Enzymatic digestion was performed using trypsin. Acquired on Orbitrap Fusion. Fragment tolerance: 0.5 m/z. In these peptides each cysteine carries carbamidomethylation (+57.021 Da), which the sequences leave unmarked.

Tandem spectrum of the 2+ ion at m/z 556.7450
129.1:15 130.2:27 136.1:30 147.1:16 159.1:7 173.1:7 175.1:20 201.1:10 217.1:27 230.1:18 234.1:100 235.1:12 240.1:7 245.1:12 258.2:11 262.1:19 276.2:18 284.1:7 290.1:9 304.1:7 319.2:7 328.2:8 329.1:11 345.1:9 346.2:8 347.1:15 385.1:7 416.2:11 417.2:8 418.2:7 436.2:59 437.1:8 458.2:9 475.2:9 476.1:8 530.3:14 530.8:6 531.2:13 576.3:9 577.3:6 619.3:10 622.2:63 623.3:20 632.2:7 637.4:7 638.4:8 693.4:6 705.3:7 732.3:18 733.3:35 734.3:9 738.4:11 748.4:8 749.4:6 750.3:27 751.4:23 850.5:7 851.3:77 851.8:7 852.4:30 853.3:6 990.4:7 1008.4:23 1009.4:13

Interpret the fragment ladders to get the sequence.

Precursor m/z 556.7450 at 2+ works out to 1111.475 Da neutral mass.

y series (read from the C-terminus; start 19.018, water plus a proton):
y1 147.1: +128.1 = K/Q
y2 276.2: +129.1 = E
y3 436.2: +160.0 = C(+57.02)
y4 622.2: +186.0 = W
y5 750.3: +128.1 = K/Q
y6 851.3: +101.0 = T
From the end of the y ladder to the whole peptide (MH+): 261.2 = perhaps C(+57.02) + T, or F + N, or M(+15.99) + N (order unknown)

The steps fix <261.2>T(K/Q)WCE(K/Q), where a mass stands for residues that they leave open.

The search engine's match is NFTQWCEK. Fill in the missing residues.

The gap of 261.2 is NF, calculated 261.111.
Whole peptide: calculated 1111.476 Da, measured 1111.475.

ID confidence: very high, 99%
Annotated peaks:
mz,ion
234.1,a2
851.3,y6
622.2,y4
436.2,y3
733.3,y5-NH3
750.3,y5
623.3,y4 isotope
262.1,b2
276.2,y2
732.3,y5-H2O
147.1,y1
129.1,y1-H2O
245.1,b2-NH3
258.2,y2-H2O
345.1,b3-H2O
734.3,y5-NH3 isotope
437.1,y3 isotope
159.1,immonium W